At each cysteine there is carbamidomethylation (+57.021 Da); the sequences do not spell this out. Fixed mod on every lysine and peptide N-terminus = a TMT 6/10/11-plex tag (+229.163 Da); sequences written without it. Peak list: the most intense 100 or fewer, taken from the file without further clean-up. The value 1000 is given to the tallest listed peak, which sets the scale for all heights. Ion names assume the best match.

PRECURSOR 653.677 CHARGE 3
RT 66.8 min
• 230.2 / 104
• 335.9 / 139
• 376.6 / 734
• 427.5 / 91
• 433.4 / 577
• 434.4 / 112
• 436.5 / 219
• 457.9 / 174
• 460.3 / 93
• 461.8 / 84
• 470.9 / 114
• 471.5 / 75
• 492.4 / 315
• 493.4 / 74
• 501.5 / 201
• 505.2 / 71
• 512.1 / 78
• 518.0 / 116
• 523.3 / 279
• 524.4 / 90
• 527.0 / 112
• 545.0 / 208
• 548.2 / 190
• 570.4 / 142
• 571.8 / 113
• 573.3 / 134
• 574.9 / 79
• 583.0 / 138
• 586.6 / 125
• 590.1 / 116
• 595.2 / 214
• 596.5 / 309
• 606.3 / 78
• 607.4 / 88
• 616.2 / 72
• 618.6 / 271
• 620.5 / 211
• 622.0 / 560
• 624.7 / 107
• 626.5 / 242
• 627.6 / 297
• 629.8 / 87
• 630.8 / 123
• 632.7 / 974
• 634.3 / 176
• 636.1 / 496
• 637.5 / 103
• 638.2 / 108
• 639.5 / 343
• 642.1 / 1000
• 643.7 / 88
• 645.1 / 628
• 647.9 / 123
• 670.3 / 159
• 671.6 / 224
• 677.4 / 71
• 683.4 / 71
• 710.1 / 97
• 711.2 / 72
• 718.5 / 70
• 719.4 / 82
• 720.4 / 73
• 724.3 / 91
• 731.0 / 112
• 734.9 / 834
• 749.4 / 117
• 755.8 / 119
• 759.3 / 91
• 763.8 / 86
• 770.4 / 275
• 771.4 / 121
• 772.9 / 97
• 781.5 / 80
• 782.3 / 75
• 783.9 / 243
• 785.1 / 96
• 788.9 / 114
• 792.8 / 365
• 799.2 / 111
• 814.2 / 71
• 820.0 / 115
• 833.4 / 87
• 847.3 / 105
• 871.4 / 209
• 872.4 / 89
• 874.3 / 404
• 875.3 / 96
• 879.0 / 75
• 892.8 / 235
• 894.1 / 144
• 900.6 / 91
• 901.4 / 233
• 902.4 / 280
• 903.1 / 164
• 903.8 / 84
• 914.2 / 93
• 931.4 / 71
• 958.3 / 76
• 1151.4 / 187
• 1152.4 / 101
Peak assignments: 376.6 [y1] | 523.3 [y2] | 670.3 [y3] | 501.5 [y6^2] | 545.0 [y7^2] | 645.1 [y9^2] | 570.4 [b3] | 671.6 [b4] | 436.5 [b6^2] | 792.8 [b12^2] | 781.5 [y4-H2O] | 647.9 [prec-H2O^3] | 524.4 [y2 13C]
Proposed peptide: NLLTVTSSDEM(+15.99)M(+15.99)K 0.99
Theoretical neutral mass: 1958.0106 Da
Intensity explained: 18%
Bonds covered: 7 of 12
Protein match: DNA-dependent protein kinase catalytic subunit (PRKDC, P78527)
Residues: 869-881
Species: Homo sapiens

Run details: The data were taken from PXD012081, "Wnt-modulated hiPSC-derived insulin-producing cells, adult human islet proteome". Source species: Homo sapiens. Sample conditions: run type: fraction series; material: hiPSC-derived pancreatic endocrine cells and adult pancreatic islets (mixed in TMT pool); extract: basic pH reversed-phase peptide fraction. Proteins were cut into peptides with trypsin. Instrument = Orbitrap Fusion; fragmentation = CID. Low-resolution MS/MS; allow 0.5 m/z on fragment masses.